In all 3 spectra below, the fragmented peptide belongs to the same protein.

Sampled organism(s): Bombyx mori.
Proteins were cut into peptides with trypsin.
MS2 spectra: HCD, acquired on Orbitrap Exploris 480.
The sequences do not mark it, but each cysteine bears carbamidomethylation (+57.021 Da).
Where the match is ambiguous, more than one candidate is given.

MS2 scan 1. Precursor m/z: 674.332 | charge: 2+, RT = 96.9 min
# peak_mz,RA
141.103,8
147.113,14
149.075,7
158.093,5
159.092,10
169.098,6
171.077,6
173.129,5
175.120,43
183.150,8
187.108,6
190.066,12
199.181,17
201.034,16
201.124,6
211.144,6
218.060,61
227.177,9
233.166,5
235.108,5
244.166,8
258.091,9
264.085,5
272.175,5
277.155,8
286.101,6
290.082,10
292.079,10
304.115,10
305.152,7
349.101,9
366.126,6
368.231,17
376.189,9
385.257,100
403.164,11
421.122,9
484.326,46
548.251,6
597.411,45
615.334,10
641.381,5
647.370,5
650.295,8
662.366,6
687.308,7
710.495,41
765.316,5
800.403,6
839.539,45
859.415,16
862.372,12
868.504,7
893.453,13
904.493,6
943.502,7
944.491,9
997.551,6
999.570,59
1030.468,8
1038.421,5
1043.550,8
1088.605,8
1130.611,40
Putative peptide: GCMCELLVPLR, almost certain, 99%
Interpreted peaks:
* 158.093 = y1-NH3
* 175.120 = y1
* 183.150 = int. PL-CO
* 190.066 = a2
* 199.181 = int. LL-CO
* 211.144 = int. PL
* 218.060 = b2
* 227.177 = int. LL
* 264.085 = int. CM-CO
* 290.082 = int. CE
* 292.079 = int. CM
* 349.101 = b3
* 368.231 = y3-NH3
* 385.257 = y3
* 403.164 = int. CEL
* 421.122 = int. MCE
* 484.326 = y4
* 597.411 = y5
* 710.495 = y6
* 839.539 = y7
* 999.570 = y8
* 1130.611 = y9

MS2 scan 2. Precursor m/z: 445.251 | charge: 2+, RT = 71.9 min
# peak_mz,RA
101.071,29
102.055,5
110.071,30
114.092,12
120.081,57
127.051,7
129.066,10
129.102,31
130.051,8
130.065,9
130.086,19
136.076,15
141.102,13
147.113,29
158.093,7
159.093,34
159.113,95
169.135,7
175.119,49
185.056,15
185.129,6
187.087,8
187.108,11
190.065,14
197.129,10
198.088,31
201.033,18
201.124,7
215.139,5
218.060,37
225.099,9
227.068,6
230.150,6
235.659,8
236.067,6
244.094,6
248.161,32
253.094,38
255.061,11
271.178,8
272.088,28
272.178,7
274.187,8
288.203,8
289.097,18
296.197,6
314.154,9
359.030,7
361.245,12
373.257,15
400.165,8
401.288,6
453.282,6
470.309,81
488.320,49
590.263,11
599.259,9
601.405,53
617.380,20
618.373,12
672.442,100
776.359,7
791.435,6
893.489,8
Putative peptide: GCALSLLR, almost certain, 99%
Interpreted peaks:
* 158.093 = y1-NH3
* 175.119 = y1
* 190.065 = a2
* 218.060 = b2
* 235.659 = y4-H2O^2+
* 271.178 = y2-NH3
* 288.203 = y2
* 289.097 = b3
* 401.288 = y3
* 470.309 = y4-H2O
* 488.320 = y4
* 601.405 = y5
* 672.442 = y6

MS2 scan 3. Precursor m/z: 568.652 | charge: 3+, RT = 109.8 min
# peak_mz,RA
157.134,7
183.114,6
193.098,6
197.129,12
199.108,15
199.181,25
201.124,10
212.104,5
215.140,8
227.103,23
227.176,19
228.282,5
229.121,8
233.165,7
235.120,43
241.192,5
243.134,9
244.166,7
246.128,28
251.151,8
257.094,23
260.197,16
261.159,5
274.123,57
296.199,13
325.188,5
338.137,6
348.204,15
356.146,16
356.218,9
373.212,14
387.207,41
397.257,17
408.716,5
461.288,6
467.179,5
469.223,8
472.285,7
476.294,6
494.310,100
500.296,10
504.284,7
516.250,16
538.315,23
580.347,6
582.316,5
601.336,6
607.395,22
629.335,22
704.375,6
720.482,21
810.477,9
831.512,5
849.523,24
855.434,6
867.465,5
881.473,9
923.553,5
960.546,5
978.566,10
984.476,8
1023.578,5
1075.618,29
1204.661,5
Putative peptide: LCLLEPEELLPHLK, almost certain, 99%
Interpreted peaks:
* 199.108 = int. EP-CO
* 199.181 = int. LL-CO
* 215.140 = int. LE-CO
* 227.103 = int. EP
* 227.176 = int. LL
* 235.120 = int. PH
* 243.134 = int. LE
* 246.128 = a2
* 251.151 = int. HL
* 260.197 = y2
* 274.123 = b2
* 338.137 = int. EPE-H2O
* 348.204 = int. LPH
* 356.146 = int. EPE
* 356.218 = int. LLE
* 387.207 = b3
* 397.257 = y3
* 461.288 = int. LLPH
* 494.310 = y4
* 500.296 = b4
* 516.250 = int. CLLE
* 538.315 = y9^2+
* 582.316 = int. PEELL
* 601.336 = a5
* 607.395 = y5
* 629.335 = b5
* 720.482 = y6
* 831.512 = y7-H2O
* 849.523 = y7
* 855.434 = b7
* 960.546 = y8-H2O
* 978.566 = y8
* 984.476 = b8
* 1075.618 = y9
* 1204.661 = y10

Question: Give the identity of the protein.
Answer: TATA-binding protein interacting (TIP20) domain-containing protein (A0A8R2GDZ6).

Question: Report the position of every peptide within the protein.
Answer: GCALSLLR (453-460), LCLLEPEELLPHLK (980-993), GCMCELLVPLR (1028-1038).

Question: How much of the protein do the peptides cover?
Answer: Sequence coverage is 3% (33 of 1255 residues).